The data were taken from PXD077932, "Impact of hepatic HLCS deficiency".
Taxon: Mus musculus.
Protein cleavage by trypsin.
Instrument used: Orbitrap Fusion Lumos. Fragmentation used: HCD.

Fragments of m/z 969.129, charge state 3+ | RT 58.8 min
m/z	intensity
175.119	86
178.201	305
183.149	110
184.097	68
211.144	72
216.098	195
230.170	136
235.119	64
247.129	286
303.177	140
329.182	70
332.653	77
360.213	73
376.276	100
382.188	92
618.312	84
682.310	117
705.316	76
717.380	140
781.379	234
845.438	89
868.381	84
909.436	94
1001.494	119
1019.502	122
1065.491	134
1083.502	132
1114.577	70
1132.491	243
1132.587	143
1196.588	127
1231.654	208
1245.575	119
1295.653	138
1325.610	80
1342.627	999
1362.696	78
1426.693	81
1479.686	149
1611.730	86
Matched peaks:
| m/z | ion |
|---|---|
| 175.119 | y1 |
| 303.177 | y2 |
| 705.316 | y6 |
| 868.381 | y7 |
| 1132.491 | y9 |
| 1245.575 | y10 |
| 1342.627 | y11 |
| 1479.686 | y12 |
| 682.310 | b4 |
| 781.379 | b5 |
| 909.436 | b6 |
| 1083.502 | b8 |
| 1196.588 | b9 |
| 1295.653 | b10 |
| 1426.693 | b11 |
| 1019.502 | b16++ |
| 1325.610 | y11-NH3 |
| 618.312 | b4-CH4SO |
| 717.380 | b5-CH4SO |
| 845.438 | b6-CH4SO |
| 1065.491 | b8-H2O |
| 1132.587 | b9-CH4SO |
| 1231.654 | b10-CH4SO |
| 1362.696 | b11-CH4SO |
| 183.149 | int(PI-CO) |
| 211.144 | int(PI) |
| 216.098 | int(QS) |
| 235.119 | int(HP) |
| 230.170 | tag ion |
Call: [+229.1629]-SM[+15.9949]MSVQSSLVMHPIYTYGSEEQR
Estimated confidence: about even
Not ruled out: [+229.1629]-SMM[+15.9949]SVQSSLVMHPIYTYGSEEQR, about even
The site of the modification is ambiguous.
From protein: Glutaryl-CoA dehydrogenase, mitochondrial (Gcdh, Q60759); Neutral mass: 2904.365 Da